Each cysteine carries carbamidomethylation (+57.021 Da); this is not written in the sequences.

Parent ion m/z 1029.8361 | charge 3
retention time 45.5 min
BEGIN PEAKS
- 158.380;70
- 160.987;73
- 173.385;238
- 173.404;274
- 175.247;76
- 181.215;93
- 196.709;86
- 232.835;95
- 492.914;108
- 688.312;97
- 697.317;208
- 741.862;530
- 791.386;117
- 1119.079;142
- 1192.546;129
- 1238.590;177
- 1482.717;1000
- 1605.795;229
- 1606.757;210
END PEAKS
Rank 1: M(+15.99)VTNELM(+15.99)GEKLDIVPFSEDVVEYLER
How sure: 0.60
Precursor neutral mass: 3086.486 Da
Peak labels: 688.312 b12-H2O 2+; 697.317 b12 2+; 741.862 y12 2+; 791.386 y13 2+; 1119.079 y19 2+; 1238.590 y10; 1482.717 y12; 1605.795 b14

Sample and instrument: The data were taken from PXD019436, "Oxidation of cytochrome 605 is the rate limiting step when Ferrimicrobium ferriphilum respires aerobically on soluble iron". The sample material stems from Ferrimicrobium acidiphilum DSM 19497. Protease for the digest: trypsin. Spectra were recorded on Orbitrap Fusion using HCD fragmentation.